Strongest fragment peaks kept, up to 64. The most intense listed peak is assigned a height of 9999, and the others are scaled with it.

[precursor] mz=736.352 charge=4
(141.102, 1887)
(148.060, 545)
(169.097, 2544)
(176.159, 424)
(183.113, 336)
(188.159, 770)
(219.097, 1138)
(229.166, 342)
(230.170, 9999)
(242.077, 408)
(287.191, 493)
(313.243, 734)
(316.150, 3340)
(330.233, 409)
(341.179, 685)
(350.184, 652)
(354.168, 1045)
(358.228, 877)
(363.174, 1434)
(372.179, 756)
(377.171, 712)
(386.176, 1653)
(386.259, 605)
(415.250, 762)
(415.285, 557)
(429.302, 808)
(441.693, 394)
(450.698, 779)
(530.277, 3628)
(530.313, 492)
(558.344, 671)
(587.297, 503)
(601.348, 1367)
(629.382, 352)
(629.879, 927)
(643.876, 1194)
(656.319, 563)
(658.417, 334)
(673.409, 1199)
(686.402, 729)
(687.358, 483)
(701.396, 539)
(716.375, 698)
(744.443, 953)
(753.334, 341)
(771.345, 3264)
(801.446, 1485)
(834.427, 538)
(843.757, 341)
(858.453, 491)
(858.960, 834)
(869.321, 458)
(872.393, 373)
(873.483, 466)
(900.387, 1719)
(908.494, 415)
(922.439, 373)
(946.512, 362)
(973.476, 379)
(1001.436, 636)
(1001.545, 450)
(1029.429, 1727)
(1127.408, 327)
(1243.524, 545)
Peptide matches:
#1 [TMT6plex]-GAGDGS[Phospho]DEEVDGK[TMT6plex]ADGAEAK[TMT6plex]PAE - 99%
PTMs: a TMT 6/10/11-plex tag on the N-terminus, phosphorylation on S6, a TMT 6/10/11-plex tag on K13 and a TMT 6/10/11-plex tag on K20
Backbone bonds with an ion: 16 of 22
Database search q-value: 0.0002
Species: Homo sapiens
Neutral mass: 2941.379 Da
Stretches of unproven order: S6-D7, G12-D15, G16-A17
Identified fragments: 148.060 -> y_1 +E, 219.097 -> y_2 +A, 316.150 -> y_3 +P, 673.409 -> y_4 +K[TMT6plex], 744.443 -> y_5 +A, 873.483 -> y_6 +E, 1001.545 -> y_8 +GA, 801.446 -> y_12^2, 858.960 -> y_13^2 +D, 908.494 -> y_14^2 +V, 287.191 -> b_1 +[TMT6plex]-G, 358.228 -> b_2 +A, 415.250 -> b_3 +G, 530.277 -> b_4 +D, 587.297 -> b_5 +G, 869.321 -> b_7 +S[Phospho]D, 1127.408 -> b_9 +EE, 656.319 -> b_6-H3PO4, 771.345 -> b_7-H3PO4, 900.387 -> b_8-H3PO4, 1029.429 -> b_9-H3PO4, 1243.524 -> b_11-H3PO4, 922.439 -> b_15-H3PO4^2, 330.233 -> a_2, 141.102 -> PA-CO internal, 169.097 -> PA internal, 415.285 -> GK[TMT6plex] internal, 429.302 -> K[TMT6plex]A internal, 530.313 -> DGK[TMT6plex] internal, 558.344 -> EAK[TMT6plex] internal, 601.348 -> DGK[TMT6plex]A internal, 629.382 -> VDGK[TMT6plex] internal, 230.170 -> tag ion

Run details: The sample was obtained from Homo sapiens. Conditions of this sample: material: biliary tract cancer cells; strain: KKU-100; time: 30 min; extract: Fe(III)-IMAC phosphopeptide enrichment. The enzyme used for digestion was trypsin. The instrument was Q Exactive.